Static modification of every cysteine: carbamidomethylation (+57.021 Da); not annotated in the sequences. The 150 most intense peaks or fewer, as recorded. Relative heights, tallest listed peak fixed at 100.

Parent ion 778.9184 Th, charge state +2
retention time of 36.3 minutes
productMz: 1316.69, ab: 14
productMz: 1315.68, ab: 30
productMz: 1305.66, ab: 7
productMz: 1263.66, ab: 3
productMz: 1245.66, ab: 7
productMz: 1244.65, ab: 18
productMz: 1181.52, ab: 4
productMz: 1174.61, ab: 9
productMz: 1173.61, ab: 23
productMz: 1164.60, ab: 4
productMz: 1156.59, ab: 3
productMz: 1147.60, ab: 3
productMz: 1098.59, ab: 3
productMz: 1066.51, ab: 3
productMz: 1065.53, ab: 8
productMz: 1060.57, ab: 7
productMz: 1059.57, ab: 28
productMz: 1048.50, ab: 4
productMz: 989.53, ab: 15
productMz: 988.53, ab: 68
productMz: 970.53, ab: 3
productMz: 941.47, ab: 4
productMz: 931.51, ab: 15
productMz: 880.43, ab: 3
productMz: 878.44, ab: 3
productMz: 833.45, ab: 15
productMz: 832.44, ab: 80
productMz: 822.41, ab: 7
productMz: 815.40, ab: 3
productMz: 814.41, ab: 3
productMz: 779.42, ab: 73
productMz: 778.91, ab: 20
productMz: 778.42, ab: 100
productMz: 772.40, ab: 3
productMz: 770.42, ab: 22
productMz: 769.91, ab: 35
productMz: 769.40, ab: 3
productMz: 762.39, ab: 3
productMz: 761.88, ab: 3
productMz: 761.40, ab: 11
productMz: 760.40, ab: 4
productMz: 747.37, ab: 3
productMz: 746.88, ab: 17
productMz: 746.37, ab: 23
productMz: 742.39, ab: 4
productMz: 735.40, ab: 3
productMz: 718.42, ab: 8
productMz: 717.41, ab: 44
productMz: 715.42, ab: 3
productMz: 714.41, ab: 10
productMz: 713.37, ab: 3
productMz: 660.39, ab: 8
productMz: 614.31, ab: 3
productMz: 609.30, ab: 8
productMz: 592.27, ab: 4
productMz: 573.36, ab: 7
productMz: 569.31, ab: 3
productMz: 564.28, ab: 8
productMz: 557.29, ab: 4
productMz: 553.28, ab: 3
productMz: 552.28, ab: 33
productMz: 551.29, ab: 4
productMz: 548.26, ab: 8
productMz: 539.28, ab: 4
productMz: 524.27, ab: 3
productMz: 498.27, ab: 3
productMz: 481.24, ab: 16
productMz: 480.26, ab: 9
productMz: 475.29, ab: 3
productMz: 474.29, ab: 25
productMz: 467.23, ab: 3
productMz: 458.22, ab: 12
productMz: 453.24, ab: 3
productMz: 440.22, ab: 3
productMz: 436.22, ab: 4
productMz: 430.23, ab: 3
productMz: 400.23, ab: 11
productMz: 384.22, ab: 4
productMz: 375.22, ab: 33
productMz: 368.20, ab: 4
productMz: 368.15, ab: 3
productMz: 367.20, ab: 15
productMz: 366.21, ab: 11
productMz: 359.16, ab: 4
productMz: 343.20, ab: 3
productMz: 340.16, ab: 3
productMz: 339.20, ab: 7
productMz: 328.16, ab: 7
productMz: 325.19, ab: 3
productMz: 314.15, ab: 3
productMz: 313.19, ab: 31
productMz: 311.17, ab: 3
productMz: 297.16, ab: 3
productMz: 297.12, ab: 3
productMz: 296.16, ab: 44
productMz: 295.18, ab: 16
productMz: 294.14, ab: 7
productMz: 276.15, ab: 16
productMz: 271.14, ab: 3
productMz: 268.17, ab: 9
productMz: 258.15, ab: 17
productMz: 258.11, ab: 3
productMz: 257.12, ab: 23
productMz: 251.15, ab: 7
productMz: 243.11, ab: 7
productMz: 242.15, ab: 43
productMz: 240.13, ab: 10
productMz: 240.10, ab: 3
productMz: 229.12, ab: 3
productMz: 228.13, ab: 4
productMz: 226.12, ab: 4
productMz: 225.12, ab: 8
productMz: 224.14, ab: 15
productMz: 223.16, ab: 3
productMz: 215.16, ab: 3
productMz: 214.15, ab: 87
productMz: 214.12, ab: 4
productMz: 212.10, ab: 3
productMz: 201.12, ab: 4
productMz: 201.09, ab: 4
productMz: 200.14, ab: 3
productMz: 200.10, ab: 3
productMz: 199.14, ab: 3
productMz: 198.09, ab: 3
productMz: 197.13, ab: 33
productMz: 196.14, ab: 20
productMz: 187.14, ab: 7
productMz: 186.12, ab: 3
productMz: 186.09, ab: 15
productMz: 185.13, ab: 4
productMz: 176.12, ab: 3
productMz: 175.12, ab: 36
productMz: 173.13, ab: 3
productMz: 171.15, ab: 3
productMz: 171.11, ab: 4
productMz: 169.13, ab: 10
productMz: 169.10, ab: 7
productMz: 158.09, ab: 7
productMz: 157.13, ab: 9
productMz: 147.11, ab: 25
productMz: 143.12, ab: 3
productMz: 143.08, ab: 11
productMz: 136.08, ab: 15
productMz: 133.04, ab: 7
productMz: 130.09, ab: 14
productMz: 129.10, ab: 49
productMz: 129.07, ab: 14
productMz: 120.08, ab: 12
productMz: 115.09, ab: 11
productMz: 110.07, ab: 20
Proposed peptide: QIAANAGVDGSVVVEK
Probability: 99%
Not ruled out: none close
Mods: none
Calculated mass: 1555.8206 Da
Precursor mass error: +1.1 ppm
Intensity explained: 64%
Bond coverage: 14 of 15
Residues the ladder does not order: Q1-I2
Fragment matches:
ion	m/z
y1+	147.11
y2+	276.15
y3+	375.22
y4+	474.29
y5+	573.36
y6+	660.39
y7+	717.41
y8+	832.44
y9+	931.51
y10+	988.53
y11+	1059.57
y12+	1173.61
y13+	1244.65
y14+	1315.68
b2+	242.15
b3+	313.19
b4+	384.22
b5+	498.27
b6+	569.31
y1-H2O+	129.10
y1-NH3+	130.09
y2-H2O+	258.15
y10-H2O+	970.53
y12-NH3+	1156.59
y13-NH3++	614.31
b2-H2O+	224.14
b2-NH3+	225.12
b3-H2O+	295.18
b3-NH3+	296.16
b4-H2O+	366.21
b4-NH3+	367.20
b5-H2O+	480.26
b5-NH3+	481.24
b6-H2O+	551.29
b6-NH3+	552.28
b7-NH3+	609.30
b9-H2O+	822.41
b12-H2O+	1065.53
b12-NH3+	1066.51
b13-H2O+	1164.60
b14-H2O+	1263.66
a2+	214.15
p-H2O++	769.91
internal AA-CO	115.09
internal AG	129.07
internal AA	143.08
internal IA-CO	157.13
internal AN-CO	158.09
internal VV-CO	171.15
internal IA	185.13
internal AN	186.09
internal VV	199.14
internal VE-CO	201.12
internal AGV	228.13
internal VE	229.12
internal NAG	243.11
internal AAN	257.12
internal ANAG	314.15
internal AANA	328.16
internal GSVV	343.20
internal VDGS	359.16
a2+ isotope	215.16
b3-NH3+ isotope	297.16
y4+ isotope	475.29
b6-NH3+ isotope	553.28
y7+ isotope	718.42
p-H2O++ isotope	770.42
y8+ isotope	833.45
y10+ isotope	989.53
y11+ isotope	1060.57
y12+ isotope	1174.61
y13+ isotope	1245.66
y14+ isotope	1316.69

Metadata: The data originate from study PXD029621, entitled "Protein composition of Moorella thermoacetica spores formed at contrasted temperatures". Source species: Moorella thermoacetica ATCC 39073. The sample: strain: ATCC 39073; material: spores; treatment: sporulation at 55 °C; medium: meat liver agar; extract: total spore protein extract. Protease for the digest: trypsin. Mass spectrometer Exactive Plus, fragmentation HCD.